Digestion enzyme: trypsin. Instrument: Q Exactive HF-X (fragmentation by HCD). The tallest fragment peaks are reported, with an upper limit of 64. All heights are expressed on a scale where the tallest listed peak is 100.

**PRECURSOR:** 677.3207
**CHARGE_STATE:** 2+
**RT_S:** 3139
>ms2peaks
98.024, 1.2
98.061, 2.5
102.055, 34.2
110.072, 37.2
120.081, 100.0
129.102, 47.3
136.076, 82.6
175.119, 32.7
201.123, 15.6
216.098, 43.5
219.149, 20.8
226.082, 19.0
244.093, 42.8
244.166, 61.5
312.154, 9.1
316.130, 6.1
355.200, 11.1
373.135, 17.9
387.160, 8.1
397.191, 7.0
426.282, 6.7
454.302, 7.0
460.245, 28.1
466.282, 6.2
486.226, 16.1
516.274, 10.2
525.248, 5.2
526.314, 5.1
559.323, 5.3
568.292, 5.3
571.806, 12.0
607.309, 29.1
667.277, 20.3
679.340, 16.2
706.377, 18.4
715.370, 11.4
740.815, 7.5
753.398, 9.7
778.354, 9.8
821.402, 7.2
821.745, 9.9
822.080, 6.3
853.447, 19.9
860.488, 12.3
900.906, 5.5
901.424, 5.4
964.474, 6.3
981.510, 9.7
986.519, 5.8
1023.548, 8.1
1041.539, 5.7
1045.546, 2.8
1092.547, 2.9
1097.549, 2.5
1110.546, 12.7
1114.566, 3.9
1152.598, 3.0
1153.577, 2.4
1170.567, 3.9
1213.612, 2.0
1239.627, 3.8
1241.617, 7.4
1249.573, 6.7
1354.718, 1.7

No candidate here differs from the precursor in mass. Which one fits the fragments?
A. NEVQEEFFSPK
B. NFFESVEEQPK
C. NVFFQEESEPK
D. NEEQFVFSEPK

Chosen: D (NEEQFVFSEPK).

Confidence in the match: 0.99
Labelled peaks: {"imm. F": 120.081, "y2": 244.166, "y1-H2O": 129.102, "a2": 216.098, "b2": 244.093, "imm. E": 102.055, "y5": 607.309, "y7": 853.447, "b2-H2O": 226.082, "y6": 706.377, "b3": 373.135, "y9": 1110.546, "y3-H2O": 355.200, "y8": 981.510, "y8-NH3": 964.474}